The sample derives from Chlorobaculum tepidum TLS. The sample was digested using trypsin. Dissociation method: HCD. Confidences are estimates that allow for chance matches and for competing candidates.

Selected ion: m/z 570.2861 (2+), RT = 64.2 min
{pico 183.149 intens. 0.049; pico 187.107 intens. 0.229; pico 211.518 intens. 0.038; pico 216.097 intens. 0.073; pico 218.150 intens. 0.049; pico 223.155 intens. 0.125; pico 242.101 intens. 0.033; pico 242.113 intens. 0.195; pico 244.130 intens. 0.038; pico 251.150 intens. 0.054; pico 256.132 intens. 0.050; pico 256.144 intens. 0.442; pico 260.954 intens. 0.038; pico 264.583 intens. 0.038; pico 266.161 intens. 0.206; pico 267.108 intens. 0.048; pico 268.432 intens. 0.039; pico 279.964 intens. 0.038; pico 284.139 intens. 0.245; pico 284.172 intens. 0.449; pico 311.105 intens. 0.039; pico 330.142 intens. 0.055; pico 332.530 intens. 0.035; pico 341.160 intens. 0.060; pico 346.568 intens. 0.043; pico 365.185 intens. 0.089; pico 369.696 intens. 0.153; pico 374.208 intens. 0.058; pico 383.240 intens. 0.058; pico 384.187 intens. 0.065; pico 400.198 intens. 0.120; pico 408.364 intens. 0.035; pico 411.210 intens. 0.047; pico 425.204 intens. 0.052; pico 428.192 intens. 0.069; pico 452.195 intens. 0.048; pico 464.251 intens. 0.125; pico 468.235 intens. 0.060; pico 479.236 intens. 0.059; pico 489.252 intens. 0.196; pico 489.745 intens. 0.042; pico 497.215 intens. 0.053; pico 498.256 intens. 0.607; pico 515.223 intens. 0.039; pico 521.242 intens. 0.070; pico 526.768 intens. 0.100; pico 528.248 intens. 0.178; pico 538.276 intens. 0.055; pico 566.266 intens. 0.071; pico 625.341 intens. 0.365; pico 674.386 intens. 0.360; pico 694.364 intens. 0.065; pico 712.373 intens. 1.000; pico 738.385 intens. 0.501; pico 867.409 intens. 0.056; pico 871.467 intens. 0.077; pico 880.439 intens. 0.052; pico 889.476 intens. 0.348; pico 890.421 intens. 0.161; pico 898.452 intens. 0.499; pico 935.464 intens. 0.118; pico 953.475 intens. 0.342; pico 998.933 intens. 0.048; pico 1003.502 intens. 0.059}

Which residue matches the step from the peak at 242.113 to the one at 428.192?
Between the peaks lies a gap of 186.079, matching tryptophan (W), for which the residue mass is 186.079.

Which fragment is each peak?
284.172  y2
383.240  y3
625.341  y6
712.373  y7
898.452  y8
498.256  y9++
526.768  y10++
242.113  b3
428.192  b4
515.223  b5
266.161  y2-H2O
694.364  y7-H2O
880.439  y8-H2O
489.252  y9-H2O++
489.745  y9-NH3++
497.215  b5-H2O
400.198  a4
256.144  int. PW-CO
284.139  int. PW
330.142  int. SGNA
341.160  int. GPW

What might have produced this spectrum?
#1 SGPWSGNAVHK: 0.90

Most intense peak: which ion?
Assignment for m/z 712.373: y7, i.e. the last 7 residues (SGNAVHK), charge 1+.